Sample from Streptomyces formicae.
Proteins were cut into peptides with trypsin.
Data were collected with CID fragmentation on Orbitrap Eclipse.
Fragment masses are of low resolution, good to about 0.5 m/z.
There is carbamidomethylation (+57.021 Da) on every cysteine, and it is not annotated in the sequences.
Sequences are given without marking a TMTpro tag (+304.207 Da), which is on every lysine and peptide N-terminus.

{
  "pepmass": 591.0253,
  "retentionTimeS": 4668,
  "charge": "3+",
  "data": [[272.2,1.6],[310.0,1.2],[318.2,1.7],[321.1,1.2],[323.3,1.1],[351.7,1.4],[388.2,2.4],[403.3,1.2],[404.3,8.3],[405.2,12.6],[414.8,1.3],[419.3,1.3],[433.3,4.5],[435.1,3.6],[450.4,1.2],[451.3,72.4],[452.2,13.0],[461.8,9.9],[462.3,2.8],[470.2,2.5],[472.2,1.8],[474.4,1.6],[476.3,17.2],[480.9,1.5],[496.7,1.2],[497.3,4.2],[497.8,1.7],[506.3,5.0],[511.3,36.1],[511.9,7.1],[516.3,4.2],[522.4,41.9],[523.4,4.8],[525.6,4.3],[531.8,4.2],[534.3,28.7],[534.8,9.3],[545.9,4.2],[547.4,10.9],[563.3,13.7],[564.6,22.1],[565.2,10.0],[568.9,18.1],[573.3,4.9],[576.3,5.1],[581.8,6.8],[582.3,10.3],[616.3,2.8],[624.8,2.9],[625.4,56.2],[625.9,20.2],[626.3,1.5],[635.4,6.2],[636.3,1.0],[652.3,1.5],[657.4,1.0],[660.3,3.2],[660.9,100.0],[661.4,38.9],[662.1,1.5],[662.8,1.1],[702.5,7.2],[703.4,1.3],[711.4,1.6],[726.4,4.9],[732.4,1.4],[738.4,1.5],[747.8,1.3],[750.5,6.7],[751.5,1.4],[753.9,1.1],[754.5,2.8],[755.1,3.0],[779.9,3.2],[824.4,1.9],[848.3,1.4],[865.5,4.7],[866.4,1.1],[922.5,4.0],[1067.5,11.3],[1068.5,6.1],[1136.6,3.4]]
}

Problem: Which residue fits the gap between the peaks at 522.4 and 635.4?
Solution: Measured gap 113.0 versus residue mass 113.1: a match to leucine or isoleucine (L/I).

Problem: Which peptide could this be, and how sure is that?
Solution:
- GQVLYGVDLAK, 99%

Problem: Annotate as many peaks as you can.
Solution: y1 at 451.3; y1 M+1 at 452.2; b6(2+) at 461.8; b7(2+) at 511.3; y2 at 522.4; y2 M+1 at 523.4; b8(2+) at 568.9; b9(2+) at 625.4; y3 at 635.4; y3 M+1 at 636.3; b10(2+) at 660.9; b4 at 702.5; b4 M+1 at 703.4; y4 at 750.5; y4 M+1 at 751.5; b5 at 865.5; b5 M+1 at 866.4; b6 at 922.5; b8 at 1136.6

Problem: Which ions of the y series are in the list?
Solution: y1, y2, y3 and y4.

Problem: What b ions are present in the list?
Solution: b4, b5, b6, b7, b8, b9 and b10.

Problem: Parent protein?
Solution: DNA primase (dnaG, A0A291Q7T4), residues 244 to 254.

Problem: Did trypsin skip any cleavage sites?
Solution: The peptide contains none.